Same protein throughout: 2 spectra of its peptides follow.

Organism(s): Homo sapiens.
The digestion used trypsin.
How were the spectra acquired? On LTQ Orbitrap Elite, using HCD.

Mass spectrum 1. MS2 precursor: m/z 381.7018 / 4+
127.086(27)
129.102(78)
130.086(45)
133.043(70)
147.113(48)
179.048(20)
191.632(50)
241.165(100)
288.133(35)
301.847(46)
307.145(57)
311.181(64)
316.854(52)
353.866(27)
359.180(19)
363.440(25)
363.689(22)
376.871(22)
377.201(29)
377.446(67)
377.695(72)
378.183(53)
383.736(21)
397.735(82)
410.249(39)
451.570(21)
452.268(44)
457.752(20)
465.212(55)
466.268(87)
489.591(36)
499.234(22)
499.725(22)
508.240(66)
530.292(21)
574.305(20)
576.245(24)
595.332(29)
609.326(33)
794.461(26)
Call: GPRVVERHQSAC(cam)K
Reliability: confident, 99%
Identified fragments:
127.086(27) [a2]
129.102(78) [y1-H2O]
130.086(45) [y1-NH3]
133.043(70) [imm(C(cam))]
147.113(48) [y1]
179.048(20) [unassigned]
191.632(50) [unassigned]
241.165(100) [unassigned]
288.133(35) [y5-H2O^2]
301.847(46) [unassigned]
307.145(57) [y2]
311.181(64) [b3]
316.854(52) [unassigned]
353.866(27) [b9^3]
359.180(19) [unassigned]
363.440(25) [unassigned]
363.689(22) [unassigned]
376.871(22) [unassigned]
377.201(29) [prec-H2O^4]
377.446(67) [prec-NH3^4]
377.695(72) [prec-NH3^4 13C]
378.183(53) [y3]
383.736(21) [unassigned]
397.735(82) [b7^2]
410.249(39) [b4]
451.570(21) [unassigned]
452.268(44) [unassigned]
457.752(20) [b8-NH3^2]
465.212(55) [y4]
466.268(87) [b8^2]
489.591(36) [y12^3]
499.234(22) [y8-H2O^2]
499.725(22) [y8-NH3^2]
508.240(66) [y8^2]
530.292(21) [b9^2]
574.305(20) [unassigned]
576.245(24) [y5-NH3]
595.332(29) [unassigned]
609.326(33) [b11^2]
794.461(26) [b7]

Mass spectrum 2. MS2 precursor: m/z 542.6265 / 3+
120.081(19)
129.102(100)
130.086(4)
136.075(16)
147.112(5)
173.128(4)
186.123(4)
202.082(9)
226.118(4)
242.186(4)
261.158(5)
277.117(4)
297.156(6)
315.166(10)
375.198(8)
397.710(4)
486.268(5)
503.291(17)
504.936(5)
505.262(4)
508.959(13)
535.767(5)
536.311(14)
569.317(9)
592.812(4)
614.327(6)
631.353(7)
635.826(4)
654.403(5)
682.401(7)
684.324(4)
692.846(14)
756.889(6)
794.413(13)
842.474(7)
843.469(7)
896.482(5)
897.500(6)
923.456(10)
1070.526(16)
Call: LKNSLFEYQKNNK
Reliability: confident, 99%
Identified fragments:
120.081(19) [imm(F)]
129.102(100) [y1-H2O]
130.086(4) [y1-NH3]
136.075(16) [imm(Y)]
147.112(5) [y1]
173.128(4) [unassigned]
186.123(4) [unassigned]
202.082(9) [internal-NS]
226.118(4) [unassigned]
242.186(4) [b2]
261.158(5) [y2]
277.117(4) [internal-FE]
297.156(6) [internal-NSL-H2O]
315.166(10) [internal-NSL]
375.198(8) [y3]
397.710(4) [y6^2]
486.268(5) [y4-NH3]
503.291(17) [y4]
504.936(5) [unassigned]
505.262(4) [unassigned]
508.959(13) [unassigned]
535.767(5) [y8^2]
536.311(14) [unassigned]
569.317(9) [unassigned]
592.812(4) [unassigned]
614.327(6) [y5-NH3]
631.353(7) [y5]
635.826(4) [y10^2]
654.403(5) [unassigned]
682.401(7) [unassigned]
684.324(4) [y11-NH3^2]
692.846(14) [y11^2]
756.889(6) [y12^2]
794.413(13) [y6]
842.474(7) [unassigned]
843.469(7) [unassigned]
896.482(5) [unassigned]
897.500(6) [unassigned]
923.456(10) [y7]
1070.526(16) [y8]

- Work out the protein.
  Fibrinogen alpha chain (FGA, P02671).

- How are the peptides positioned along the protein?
  GPRVVERHQSACK (36-48), LKNSLFEYQKNNK (88-100).

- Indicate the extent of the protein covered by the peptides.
  Of the 866 residues in the protein, the peptides cover 26, or 3%.